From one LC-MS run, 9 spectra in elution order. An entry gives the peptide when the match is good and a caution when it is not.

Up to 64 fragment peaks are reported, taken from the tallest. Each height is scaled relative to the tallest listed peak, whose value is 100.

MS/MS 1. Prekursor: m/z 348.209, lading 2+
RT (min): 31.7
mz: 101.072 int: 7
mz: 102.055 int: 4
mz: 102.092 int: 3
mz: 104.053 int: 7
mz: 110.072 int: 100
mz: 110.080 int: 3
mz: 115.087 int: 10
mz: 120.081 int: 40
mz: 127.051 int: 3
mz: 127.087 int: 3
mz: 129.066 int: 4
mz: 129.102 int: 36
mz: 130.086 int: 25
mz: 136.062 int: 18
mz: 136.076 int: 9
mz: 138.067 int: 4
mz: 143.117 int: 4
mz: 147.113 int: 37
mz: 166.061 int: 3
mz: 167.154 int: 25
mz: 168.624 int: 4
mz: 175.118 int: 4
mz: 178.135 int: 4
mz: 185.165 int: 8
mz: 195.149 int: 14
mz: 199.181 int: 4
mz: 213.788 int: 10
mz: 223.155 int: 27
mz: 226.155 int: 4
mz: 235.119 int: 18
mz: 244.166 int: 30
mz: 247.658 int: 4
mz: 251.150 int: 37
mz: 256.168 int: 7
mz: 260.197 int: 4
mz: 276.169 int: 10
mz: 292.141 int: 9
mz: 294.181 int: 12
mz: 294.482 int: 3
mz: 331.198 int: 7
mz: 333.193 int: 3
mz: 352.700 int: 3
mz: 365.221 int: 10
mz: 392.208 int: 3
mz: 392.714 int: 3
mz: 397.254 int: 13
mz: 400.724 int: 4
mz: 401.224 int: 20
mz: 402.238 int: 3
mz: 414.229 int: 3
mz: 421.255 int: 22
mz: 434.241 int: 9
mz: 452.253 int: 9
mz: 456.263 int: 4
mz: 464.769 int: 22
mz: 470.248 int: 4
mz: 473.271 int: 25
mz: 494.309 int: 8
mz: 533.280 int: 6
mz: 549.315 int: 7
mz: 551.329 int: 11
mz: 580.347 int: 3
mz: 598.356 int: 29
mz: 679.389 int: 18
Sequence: PVPASPK (0.60); or VPPASPK (0.10)
Two adjacent residues could be the other way round.
Peak assignments, assuming the first: y1 147.11, y2 244.17, y3 331.20, y4 402.24, y6 598.36, b3 294.18, b4 365.22, b5 452.25, y1-H2O 129.10, y1-NH3 130.09, y2-H2O 226.16, y6-H2O 580.35, b3-H2O 276.17, b5-H2O 434.24

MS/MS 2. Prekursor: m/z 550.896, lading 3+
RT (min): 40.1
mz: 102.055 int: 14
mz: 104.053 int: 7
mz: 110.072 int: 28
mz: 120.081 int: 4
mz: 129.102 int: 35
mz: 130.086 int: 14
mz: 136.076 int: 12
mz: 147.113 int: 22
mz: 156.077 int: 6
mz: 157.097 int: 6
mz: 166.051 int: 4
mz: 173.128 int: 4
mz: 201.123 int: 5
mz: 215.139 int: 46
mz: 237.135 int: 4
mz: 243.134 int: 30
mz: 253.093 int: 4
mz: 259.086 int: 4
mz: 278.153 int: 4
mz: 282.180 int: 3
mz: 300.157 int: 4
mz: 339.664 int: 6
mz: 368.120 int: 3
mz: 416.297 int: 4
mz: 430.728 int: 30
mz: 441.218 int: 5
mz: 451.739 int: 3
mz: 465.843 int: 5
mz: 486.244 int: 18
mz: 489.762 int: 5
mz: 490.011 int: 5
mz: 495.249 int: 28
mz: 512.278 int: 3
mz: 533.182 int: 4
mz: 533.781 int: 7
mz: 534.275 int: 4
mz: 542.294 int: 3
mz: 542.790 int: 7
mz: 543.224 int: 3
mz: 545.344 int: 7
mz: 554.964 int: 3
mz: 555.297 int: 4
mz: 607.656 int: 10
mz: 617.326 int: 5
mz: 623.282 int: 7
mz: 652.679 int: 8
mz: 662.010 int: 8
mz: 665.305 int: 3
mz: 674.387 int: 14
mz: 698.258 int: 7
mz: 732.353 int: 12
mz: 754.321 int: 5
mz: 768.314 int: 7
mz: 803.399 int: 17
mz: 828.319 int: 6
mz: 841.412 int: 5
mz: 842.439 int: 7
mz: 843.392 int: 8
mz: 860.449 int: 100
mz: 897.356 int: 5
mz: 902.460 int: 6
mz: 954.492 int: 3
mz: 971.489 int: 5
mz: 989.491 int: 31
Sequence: GVVHDDMECSHYMK (0.99)
Chemical formula: C68H103N19O23S3
Share of listed intensity explained: 27%
From protein: Methionine aminopeptidase 2 (Metap2, O08663)
Species: Mus musculus
Peak assignments: y1 147.11, y2 278.15, y3 441.22, y5 665.31, y6 768.31, y7 897.36, y11 2+ 698.26, y11 3+ 465.84, b2 157.10, b6 623.28, b7 754.32, y1-NH3 130.09, a2 129.10, int HDD 368.12, Imm-E 102.06, Imm-M 104.05, Imm-H 110.07, Imm-Y 136.08

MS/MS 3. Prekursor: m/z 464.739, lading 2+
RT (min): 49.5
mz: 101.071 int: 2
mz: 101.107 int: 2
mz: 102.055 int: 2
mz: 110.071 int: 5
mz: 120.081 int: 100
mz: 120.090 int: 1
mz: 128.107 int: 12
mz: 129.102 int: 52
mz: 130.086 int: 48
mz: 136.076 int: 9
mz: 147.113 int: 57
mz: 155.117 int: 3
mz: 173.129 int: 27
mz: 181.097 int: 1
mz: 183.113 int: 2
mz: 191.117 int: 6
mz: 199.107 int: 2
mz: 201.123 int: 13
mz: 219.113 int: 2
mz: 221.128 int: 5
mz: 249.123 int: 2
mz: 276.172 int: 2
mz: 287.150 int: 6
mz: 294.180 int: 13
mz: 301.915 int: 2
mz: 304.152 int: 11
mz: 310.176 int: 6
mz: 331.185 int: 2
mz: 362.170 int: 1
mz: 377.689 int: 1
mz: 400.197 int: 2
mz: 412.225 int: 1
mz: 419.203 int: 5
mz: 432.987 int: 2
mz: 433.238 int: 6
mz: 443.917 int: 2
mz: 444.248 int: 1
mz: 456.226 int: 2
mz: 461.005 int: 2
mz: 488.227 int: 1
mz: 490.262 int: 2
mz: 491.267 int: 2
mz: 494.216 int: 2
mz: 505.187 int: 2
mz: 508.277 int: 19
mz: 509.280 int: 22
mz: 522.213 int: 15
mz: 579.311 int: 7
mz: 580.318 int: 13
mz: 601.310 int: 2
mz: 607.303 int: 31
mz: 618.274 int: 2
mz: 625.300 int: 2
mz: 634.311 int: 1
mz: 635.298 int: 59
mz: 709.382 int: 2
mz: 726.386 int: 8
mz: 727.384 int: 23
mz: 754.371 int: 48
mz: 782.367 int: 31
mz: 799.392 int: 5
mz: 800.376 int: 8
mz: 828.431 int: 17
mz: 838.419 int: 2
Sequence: FRDCLFK (0.95)
Chemical formula: C43H65N11O10S
Share of listed intensity explained: 66%
Peak assignments: y1 147.11, y2 294.18, y5 625.30, b3 419.20, b4 522.21, b5 635.30, b6 782.37, y1-H2O 129.10, y1-NH3 130.09, y2-H2O 276.17, y5-H2O 2+ 304.15, b2-NH3 287.15, b4-NH3 505.19, b5-NH3 618.27, a4 494.22, a5 607.30, a6 754.37, p-NH3 2+ 456.23, int RDCL 488.23, Imm-K 101.11, Imm-F 120.08

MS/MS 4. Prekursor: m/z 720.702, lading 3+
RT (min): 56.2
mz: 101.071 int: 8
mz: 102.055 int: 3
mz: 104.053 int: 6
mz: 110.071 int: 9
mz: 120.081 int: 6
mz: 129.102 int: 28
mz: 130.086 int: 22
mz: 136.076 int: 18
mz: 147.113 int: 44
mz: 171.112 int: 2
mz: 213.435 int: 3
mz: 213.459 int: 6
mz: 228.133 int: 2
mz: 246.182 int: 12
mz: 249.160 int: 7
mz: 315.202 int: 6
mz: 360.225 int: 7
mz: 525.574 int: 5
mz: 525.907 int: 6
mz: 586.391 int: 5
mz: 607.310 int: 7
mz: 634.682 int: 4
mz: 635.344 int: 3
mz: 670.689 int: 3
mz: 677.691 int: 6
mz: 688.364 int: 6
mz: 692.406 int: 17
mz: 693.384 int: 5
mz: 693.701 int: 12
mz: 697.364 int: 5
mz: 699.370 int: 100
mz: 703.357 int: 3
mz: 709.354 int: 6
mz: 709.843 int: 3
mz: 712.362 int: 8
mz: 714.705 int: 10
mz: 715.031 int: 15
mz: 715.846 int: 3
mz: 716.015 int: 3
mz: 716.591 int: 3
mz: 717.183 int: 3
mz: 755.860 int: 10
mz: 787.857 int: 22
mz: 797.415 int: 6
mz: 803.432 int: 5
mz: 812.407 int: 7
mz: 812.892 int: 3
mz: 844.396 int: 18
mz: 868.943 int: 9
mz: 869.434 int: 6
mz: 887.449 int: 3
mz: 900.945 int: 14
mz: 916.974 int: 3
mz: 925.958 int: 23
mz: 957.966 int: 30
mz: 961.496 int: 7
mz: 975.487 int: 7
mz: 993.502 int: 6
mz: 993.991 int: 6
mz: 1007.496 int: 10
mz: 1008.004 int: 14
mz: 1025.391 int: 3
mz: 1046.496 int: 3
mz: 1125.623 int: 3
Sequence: EEM(ox)ARHLREYQDLLNVK (0.90)
Chemical formula: C92H150N28O30S
Share of listed intensity explained: 62%
From protein: Vimentin (Vim, P20152)
Species: Mus musculus
Peak assignments: y1 147.11, y2 246.18, y3 360.23, y5 586.39, y16 3+ 677.69, b12 2+ 787.86, b13 2+ 844.40, b14 2+ 900.95, b15 2+ 957.97, b16 2+ 1007.50, y1-H2O 129.10, y1-NH3 130.09, a1 102.06, p-CH4SO 3+ 699.37, p-H2O 3+ 714.71, p-NH3 3+ 715.03, Imm-Q 101.07, Imm-M 104.05, Imm-H 110.07, Imm-Y 136.08, b16 2+ isotope 1008.00

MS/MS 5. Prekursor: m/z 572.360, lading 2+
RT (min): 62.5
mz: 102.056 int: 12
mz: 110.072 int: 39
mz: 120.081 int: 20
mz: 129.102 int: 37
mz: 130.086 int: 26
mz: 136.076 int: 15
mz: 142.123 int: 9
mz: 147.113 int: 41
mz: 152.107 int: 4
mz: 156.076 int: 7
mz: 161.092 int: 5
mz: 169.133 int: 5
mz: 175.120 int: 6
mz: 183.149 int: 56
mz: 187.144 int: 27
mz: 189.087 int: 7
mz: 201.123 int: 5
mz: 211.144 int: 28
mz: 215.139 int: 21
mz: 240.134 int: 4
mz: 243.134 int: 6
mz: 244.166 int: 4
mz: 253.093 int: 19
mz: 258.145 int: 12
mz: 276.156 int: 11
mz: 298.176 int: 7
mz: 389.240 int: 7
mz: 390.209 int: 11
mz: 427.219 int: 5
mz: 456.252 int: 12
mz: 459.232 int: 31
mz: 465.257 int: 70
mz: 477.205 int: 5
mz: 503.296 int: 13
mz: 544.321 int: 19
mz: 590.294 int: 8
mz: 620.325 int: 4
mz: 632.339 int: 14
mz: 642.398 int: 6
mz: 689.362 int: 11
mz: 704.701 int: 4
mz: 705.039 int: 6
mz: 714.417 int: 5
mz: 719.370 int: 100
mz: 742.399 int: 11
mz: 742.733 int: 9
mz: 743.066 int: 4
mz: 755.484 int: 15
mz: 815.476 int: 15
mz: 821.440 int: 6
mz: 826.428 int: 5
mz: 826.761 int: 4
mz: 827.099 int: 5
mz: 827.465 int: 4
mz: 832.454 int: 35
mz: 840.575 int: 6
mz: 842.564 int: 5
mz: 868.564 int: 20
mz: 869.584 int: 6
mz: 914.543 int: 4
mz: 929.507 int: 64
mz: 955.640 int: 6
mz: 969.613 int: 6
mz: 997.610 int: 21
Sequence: STLARLILEK (0.99)
Chemical formula: C51H94N14O15
Share of listed intensity explained: 23%
From protein: 2',3'-cyclic-nucleotide 3'-phosphodiesterase (Cnp, P16330)
Species: Mus musculus
Peak assignments: y1 147.11, y2 276.16, y3 389.24, y8 955.64, b2 189.09, b6 642.40, b7 755.48, b8 868.56, b9 997.61, y1-H2O 129.10, y1-NH3 130.09, y2-H2O 258.15, a2 161.09, a8 840.58, a9 969.61, Imm-E 102.06

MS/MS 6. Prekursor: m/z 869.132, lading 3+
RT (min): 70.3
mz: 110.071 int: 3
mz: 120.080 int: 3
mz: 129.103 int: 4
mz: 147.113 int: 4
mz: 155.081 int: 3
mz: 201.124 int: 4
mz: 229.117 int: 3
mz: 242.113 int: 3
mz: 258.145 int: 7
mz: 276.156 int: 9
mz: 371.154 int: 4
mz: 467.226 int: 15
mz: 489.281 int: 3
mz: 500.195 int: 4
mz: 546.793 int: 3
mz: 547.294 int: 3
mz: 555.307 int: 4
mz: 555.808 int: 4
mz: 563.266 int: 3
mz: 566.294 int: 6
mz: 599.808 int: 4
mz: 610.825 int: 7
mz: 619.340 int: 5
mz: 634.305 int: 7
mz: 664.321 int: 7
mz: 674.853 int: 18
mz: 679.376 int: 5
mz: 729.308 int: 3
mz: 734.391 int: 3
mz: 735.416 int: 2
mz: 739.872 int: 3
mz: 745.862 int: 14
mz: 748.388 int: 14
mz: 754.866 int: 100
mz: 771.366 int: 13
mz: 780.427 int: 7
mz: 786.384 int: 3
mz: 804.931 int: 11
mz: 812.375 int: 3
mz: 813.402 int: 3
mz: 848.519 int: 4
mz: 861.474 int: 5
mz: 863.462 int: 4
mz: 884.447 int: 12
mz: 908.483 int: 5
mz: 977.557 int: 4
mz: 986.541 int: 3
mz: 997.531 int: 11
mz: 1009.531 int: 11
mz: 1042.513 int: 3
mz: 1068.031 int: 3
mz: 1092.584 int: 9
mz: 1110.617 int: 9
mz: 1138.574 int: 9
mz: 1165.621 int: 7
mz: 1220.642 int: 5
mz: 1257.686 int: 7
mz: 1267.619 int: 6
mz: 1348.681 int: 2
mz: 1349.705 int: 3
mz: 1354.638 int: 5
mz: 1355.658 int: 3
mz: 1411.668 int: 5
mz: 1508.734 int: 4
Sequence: LAHRVSALEDQQFLIIHATADEK (0.99)
Chemical formula: C115H185N33O36
Share of listed intensity explained: 43%
From protein: A-type potassium channel modulatory protein DPP6 (Dpp6, Q9Z218)
Species: Mus musculus
Peak assignments: y1 147.11, y2 276.16, y5 563.27, y6 634.31, y7 771.37, y8 884.45, y9 997.53, y10 1110.62, y10 2+ 555.81, y11 1257.69, b8 848.52, b9 977.56, b9 2+ 489.28, b10 1092.58, b10 2+ 546.79, b11 1220.64, b11 2+ 610.83, b12 2+ 674.85, b13 2+ 748.39, b14 2+ 804.93, b15 2+ 861.47, b17 2+ 986.54, b21 2+ 1165.62, y1-H2O 129.10, y2-H2O 258.15, y10-NH3 2+ 547.29, b13-NH3 2+ 739.87, p-NH3 3+ 863.46, Imm-H 110.07, Imm-F 120.08

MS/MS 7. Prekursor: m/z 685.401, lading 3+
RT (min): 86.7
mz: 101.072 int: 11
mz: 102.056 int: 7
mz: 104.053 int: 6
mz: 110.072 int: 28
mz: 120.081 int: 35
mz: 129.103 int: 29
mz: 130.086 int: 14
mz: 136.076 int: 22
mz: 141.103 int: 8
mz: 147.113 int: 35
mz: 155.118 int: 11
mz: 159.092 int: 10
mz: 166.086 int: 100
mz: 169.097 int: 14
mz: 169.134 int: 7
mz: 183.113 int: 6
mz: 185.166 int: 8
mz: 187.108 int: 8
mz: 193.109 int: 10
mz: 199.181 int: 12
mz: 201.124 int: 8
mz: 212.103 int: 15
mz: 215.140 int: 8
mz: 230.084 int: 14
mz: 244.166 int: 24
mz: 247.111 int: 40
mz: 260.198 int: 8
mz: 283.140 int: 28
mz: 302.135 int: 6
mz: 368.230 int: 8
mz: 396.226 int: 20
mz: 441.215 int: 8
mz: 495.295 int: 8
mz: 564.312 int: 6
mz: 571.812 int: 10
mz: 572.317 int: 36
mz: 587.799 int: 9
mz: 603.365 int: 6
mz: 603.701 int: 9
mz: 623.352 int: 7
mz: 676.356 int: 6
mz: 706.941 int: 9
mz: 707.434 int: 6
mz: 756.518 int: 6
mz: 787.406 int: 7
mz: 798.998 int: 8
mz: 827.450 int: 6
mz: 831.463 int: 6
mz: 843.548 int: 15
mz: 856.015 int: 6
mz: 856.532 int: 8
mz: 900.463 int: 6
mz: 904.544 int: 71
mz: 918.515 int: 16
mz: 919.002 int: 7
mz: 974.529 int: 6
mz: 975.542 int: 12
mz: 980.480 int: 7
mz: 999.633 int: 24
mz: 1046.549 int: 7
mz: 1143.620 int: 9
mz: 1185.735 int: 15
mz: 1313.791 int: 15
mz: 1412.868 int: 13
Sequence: VM(ox)PNAIVQSVGVSGGRLLIK (0.99)
Chemical formula: C90H160N26O26S
Share of listed intensity explained: 43%
Peak assignments: y1 147.11, y2 260.20, y7 756.52, y8 843.55, y10 999.63, y12 1185.74, y13 1313.79, y14 1412.87, y14 2+ 706.94, y16 2+ 799.00, y17 2+ 856.02, y18 2+ 904.54, y18 3+ 603.37, b2 247.11, y1-H2O 129.10, y1-NH3 130.09, b2-CH4SO 183.11, int PNA 283.14, int PNAI 396.23, int PNAIV 495.30, int PNAIVQ 623.35, Imm-Q 101.07, Imm-M 104.05, y18 3+ isotope 603.70

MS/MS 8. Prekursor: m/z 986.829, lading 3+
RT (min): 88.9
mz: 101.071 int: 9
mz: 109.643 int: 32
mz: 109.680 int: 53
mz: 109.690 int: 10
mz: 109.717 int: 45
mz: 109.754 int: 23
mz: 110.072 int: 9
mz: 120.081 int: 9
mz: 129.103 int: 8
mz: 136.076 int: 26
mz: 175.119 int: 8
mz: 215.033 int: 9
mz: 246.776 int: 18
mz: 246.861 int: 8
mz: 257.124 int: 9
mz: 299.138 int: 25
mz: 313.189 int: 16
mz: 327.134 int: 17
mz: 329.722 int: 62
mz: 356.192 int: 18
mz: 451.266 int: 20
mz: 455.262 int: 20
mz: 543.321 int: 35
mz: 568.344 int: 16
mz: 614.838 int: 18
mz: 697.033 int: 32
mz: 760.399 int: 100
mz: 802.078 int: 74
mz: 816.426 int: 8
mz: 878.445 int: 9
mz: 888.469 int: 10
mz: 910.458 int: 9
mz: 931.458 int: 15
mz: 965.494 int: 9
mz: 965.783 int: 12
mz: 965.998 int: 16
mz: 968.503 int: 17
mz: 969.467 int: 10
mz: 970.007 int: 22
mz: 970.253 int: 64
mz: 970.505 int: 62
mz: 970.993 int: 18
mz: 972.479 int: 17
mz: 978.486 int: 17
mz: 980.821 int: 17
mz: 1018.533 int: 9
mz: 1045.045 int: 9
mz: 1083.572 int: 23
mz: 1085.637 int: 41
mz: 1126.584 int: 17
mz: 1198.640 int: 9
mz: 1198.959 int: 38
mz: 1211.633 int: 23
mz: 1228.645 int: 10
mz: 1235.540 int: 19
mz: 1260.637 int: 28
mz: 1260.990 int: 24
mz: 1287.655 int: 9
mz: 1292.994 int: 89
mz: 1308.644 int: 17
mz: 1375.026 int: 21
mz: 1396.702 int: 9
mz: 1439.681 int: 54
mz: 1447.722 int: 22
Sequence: YYLDSLDRIGAGDYQPTEQDILRTR (0.90)
Chemical formula: C129H200N36O44
Share of listed intensity explained: 26%
From protein: Guanine nucleotide-binding protein G(o) subunit alpha (Gnao1, P18872)
Species: Mus musculus
Peak assignments: y1 175.12, y5 2+ 329.72, y7 2+ 451.27, y10 2+ 614.84, y12 2+ 760.40, y16 2+ 910.46, y18 2+ 1045.05, b2 327.13, b13 1439.68, y10-NH3 1211.63, a2 299.14, p-H2O 3+ 980.82, Imm-Q 101.07, Imm-Y 136.08

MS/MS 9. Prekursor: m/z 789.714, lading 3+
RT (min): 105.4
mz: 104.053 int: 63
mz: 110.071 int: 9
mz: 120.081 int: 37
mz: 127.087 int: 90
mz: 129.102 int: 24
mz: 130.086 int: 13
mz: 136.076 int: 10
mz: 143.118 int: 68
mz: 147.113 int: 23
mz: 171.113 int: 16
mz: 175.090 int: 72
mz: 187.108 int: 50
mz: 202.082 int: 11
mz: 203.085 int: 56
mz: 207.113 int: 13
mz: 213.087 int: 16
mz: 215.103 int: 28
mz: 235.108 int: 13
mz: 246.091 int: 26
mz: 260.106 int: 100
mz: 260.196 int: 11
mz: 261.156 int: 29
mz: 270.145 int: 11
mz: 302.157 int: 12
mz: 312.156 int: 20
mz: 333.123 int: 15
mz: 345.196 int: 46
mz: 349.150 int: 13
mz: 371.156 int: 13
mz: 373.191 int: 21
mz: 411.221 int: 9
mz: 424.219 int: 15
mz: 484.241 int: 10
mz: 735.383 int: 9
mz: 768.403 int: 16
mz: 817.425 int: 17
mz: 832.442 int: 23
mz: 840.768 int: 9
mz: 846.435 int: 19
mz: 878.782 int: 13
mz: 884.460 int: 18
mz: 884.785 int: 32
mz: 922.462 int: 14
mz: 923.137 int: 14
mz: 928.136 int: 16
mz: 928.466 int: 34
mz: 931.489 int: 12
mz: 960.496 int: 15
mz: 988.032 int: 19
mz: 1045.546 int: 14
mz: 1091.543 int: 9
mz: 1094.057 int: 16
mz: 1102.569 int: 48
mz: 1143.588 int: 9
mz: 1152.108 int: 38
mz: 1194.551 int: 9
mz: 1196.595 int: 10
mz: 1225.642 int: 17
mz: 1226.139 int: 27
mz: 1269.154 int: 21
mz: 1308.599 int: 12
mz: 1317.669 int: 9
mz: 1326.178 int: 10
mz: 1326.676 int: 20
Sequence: DVSSLFPDVVNCMQTDNLELK (0.90)
Chemical formula: C101H163N25O36S2
Share of listed intensity explained: 24%
From protein: AP-2 complex subunit beta (Ap2b1, Q9DBG3)
Species: Mus musculus
Peak assignments: y1 147.11, y2 260.20, y7 832.44, y8 960.50, y9 1091.54, y10 1194.55, y11 1308.60, b2 215.10, y1-H2O 129.10, y1-NH3 130.09, b4-H2O 371.16, b5-H2O 484.24, a2 187.11, int PDV 312.16, int PDVV 411.22, Imm-M 104.05, Imm-F 120.08

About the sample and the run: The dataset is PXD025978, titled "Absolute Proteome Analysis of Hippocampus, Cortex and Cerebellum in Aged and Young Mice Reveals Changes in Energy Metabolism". The origin of the sample is Mus musculus. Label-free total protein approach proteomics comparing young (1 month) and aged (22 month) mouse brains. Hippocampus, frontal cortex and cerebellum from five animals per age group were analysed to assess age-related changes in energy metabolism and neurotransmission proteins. Sample conditions: strain: C57BL/10J; extract: SDS lysate, MED FASP LysC and trypsin digest. Digested with trypsin. Fragmentation by HCD; spectra measured on Q Exactive HF.